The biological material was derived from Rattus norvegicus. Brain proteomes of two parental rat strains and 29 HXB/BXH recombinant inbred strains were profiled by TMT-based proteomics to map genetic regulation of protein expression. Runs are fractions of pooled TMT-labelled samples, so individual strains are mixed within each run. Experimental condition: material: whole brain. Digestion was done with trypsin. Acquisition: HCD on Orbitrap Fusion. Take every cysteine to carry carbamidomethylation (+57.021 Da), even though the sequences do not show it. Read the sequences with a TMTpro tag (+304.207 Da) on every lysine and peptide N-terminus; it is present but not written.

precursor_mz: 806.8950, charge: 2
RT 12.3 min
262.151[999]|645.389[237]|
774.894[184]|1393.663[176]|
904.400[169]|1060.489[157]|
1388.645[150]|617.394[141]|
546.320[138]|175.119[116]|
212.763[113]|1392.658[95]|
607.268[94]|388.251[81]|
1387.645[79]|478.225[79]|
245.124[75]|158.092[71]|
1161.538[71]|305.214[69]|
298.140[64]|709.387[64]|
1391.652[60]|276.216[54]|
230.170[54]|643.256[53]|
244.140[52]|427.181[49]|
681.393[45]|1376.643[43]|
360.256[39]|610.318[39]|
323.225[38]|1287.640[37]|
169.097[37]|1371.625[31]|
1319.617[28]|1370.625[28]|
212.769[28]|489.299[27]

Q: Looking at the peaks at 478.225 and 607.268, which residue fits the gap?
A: The gap is 129.043, which matches glutamate (E), residue mass 129.043.

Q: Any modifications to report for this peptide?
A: Yes. Mods: oxidation on M1.

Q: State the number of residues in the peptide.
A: Length: 12 residues.

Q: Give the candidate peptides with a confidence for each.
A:
#1 M[+15.9949]TGVPAEETDSR (confidence 99%)

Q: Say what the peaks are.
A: 158.09 y(1)-NH3, 169.10 int PA, 175.12 y(1), 244.14 y(2)-H2O, 245.12 y(2)-NH3, 262.15 y(2), 298.14 int PAE, 305.21 whole tag, 427.18 int PAEE, 478.23 y(4), 489.30 b(2)-CH4SO, 546.32 b(3)-CH4SO, 607.27 y(5), 610.32 b(3), 643.26 int PAEETD, 645.39 b(4)-CH4SO, 681.39 a(4), 709.39 b(4), 774.89 precursor-CH4SO^2, 904.40 y(8), 1060.49 y(10), 1161.54 y(11), 1287.64 b(10)-CH4SO

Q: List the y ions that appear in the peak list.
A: y1, y2, y4, y5, y8, y10 and y11.

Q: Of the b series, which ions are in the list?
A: b3 and b4.

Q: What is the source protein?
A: Oxidation resistance protein 1 (Oxr1, Q4V8B0), residues 297 to 308.